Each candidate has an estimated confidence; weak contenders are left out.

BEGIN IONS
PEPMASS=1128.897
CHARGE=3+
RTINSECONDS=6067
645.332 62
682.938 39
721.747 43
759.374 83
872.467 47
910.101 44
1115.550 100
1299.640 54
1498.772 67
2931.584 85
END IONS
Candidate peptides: {"GLTQASRNANDGISIAQTTEGALNEINNN[Deamidated]LQR": "25%", "GLTQASRNANDGISIAQTTEGALNEINN[Deamidated]NLQR": "25%", "GLTQASRNANDGISIAQTTEGALNEINNNLQ[Deamidated]R": "5%"}
The fragments leave the site open.
Neutral mass: 3383.669 Da
What each peak is for the first candidate: 645.332 y_5 | 759.374 y_6 | 872.467 y_7 | 1115.550 y_9 | 1299.640 y_11 | 1498.772 b_15

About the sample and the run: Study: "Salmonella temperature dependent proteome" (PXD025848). Sample source (organism): Salmonella enterica subsp. enterica serovar Typhimurium str. 14028S. The study examines how Salmonella Typhimurium adapts its proteome to growth outside the host, combining nutrient-rich (LB) or minimal (PCN) medium with growth temperatures from 8 °C to 37 °C. Whole-cell lysates of wild-type cultures at late-log phase were analysed by label-free quantification, with three biological replicates per condition. Each lower temperature was compared with 37 °C in the same medium. Sample details: strain: 14028s (NCTC 12023); genotype: wild type; material: whole cell lysate; treatment: growth temperature 20 °C; medium: LB medium. Proteolytic enzyme: trypsin. What were the spectra measured on? Q Exactive.